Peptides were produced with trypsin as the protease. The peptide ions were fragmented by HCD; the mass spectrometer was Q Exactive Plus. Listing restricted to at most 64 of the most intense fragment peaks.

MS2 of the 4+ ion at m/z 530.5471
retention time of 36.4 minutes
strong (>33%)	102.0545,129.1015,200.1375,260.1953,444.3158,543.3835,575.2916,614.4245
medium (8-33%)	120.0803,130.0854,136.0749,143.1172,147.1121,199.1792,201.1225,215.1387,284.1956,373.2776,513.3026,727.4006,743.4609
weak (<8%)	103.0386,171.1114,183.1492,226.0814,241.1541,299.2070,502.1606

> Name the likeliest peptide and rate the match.
AKVDVTKEYDINEAVALLK (prob. 0.99)

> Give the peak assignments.
102.0545 = immonium E, 129.1015 = y1-H2O+, 130.0854 = y1-NH3+, 136.0749 = immonium Y, 143.1172 = internal AV-CO, 147.1121 = y1+, 171.1114 = internal AV, 200.1375 = b2+, 201.1225 = internal VT, 260.1953 = y2+, 284.1956 = internal VAL, 299.2070 = b3+, 373.2776 = y3+, 444.3158 = y4+, 513.3026 = b5+, 543.3835 = y5+, 575.2916 = b10++, 614.4245 = y6+, 743.4609 = y7+

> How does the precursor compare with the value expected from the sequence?
The theoretical value, m/z 530.5466, yields a relative error of +1.0 ppm.

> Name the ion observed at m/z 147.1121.
m/z 147.1121 is due to y1+, that is, the last residue (K), charge 1+.